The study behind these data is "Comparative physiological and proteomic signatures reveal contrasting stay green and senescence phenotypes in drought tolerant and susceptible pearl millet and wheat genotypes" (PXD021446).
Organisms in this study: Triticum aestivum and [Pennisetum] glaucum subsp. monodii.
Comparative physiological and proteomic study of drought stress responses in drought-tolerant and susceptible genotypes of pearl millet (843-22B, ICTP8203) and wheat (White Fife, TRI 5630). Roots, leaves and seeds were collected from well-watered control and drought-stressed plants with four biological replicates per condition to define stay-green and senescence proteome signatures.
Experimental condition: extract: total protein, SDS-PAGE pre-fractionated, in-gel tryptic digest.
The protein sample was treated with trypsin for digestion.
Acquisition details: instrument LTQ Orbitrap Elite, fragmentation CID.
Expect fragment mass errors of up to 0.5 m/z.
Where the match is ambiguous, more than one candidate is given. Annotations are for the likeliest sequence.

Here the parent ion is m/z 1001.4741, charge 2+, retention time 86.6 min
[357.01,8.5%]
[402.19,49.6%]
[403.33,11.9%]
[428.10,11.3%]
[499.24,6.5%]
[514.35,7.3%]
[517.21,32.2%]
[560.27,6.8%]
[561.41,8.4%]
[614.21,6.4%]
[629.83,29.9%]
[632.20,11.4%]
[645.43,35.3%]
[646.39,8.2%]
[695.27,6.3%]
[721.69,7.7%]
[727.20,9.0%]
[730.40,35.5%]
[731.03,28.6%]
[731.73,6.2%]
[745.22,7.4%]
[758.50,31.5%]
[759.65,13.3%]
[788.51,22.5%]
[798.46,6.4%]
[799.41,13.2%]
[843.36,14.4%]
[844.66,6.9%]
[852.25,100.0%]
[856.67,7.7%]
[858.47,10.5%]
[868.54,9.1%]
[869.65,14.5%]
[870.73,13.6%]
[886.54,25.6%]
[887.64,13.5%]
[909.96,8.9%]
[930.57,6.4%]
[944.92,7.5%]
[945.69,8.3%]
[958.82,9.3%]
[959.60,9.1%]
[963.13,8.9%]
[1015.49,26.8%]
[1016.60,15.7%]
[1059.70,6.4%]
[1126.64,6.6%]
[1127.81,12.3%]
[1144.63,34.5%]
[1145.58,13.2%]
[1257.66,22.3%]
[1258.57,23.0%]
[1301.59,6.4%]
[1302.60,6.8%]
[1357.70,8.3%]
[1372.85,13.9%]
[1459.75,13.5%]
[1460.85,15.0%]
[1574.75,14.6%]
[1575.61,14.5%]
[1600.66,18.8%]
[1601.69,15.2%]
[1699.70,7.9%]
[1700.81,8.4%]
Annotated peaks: 402.19 y4, 517.21 y5, 645.43 y6, 758.50 y7, 886.54 y8, 1015.49 y9, 1144.63 y10, 1257.66 y11, 629.83 y11 2+, 1459.75 y13, 730.40 y13 2+, 1574.75 y14, 852.25 y16 2+, 944.92 y18 2+, 357.01 b4, 428.10 b5, 745.22 b8, 858.47 b9, 1357.70 b13, 1600.66 b15, 1699.70 b16, 868.54 y8-H2O, 1126.64 y10-H2O, 727.20 b8-H2O, 403.33 y4 isotope, 646.39 y6 isotope, 759.65 y7 isotope, 887.64 y8 isotope, 1016.60 y9 isotope, 1145.58 y10 isotope, 1460.85 y13 isotope, 1575.61 y14 isotope, 1601.69 b15 isotope, 1700.81 b16 isotope
Proposed sequence: [+42.0106]-AADGADSDLEEQLKDVGAR
Chance of being right: 99%
Other possibilities: n/a
Mods: acetylation on the N-terminus
Theoretical neutral mass: 2000.9287 Da
Precursor error: +2.5 ppm
Share of listed intensity explained: 69%
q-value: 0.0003
Neutral mass: 2000.934 Da